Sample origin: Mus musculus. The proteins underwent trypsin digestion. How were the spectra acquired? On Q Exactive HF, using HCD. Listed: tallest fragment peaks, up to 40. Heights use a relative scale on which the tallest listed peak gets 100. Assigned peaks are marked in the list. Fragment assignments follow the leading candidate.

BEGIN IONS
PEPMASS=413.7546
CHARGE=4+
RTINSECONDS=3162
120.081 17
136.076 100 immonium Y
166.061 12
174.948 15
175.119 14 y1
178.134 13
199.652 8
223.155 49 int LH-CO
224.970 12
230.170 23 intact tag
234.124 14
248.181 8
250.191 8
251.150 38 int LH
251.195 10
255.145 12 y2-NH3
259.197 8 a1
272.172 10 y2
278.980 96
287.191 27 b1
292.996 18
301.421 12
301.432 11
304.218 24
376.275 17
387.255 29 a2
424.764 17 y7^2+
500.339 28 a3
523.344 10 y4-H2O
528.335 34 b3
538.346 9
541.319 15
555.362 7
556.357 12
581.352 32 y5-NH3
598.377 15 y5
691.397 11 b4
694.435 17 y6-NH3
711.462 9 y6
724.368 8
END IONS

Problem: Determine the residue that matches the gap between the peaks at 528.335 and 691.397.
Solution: A difference of 163.062 is observed; it matches tyrosine (Y), residue mass 163.063.

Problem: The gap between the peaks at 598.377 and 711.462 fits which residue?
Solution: They sit 113.085 apart, and that matches leucine or isoleucine (L/I) (residue mass 113.084).

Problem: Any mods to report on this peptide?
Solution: Yes, it has a TMT 6/10/11-plex tag on the N-terminus.

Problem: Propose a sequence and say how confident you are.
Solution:
#1 (tmt)-GQLYLHIGLRPR, 99%